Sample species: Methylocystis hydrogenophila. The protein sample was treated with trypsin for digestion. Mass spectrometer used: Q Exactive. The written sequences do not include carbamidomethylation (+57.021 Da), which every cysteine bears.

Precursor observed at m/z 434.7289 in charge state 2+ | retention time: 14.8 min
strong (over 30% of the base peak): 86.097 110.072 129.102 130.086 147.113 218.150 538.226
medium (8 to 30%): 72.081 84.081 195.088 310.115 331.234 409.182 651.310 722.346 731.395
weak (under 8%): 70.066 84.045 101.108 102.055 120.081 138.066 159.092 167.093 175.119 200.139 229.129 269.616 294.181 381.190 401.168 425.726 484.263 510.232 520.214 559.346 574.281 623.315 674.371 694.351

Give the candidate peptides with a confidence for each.
HGDVELAK, firm, 99%

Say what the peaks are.
mz,ion
110.072,immonium H
147.113,y1
129.102,y1-H2O
538.226,b5
86.097,immonium L/I
130.086,y1-NH3
218.150,y2
651.310,b6
84.081,immonium K-NH3
731.395,y7
195.088,b2
72.081,immonium V
310.115,b3
722.346,b7
409.182,b4
331.234,y3
623.315,a6
200.139,y2-H2O
102.055,immonium E
401.168,internal GDVE
559.346,y5
694.351,a7
674.371,y6
101.108,immonium K
425.726,precursor-H2O++
381.190,a4
84.045,immonium E-H2O
510.232,a5
269.616,b5++
520.214,b5-H2O
167.093,a2

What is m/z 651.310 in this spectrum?
The signal at m/z 651.310 is annotated b6: the first 6 residues (HGDVEL), charge 1+.

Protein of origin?
ATP-dependent Clp protease ATP-binding subunit ClpX (clpX, A0A9W6GRY5, Methylocystis echinoides), residues 104 to 111 (not unique: other genes encoding it, 1).

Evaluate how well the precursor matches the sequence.
A theoretical m/z of 434.7298 puts the error at -2.1 ppm.

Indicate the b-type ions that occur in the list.
b2, b3, b4, b5, b6 and b7.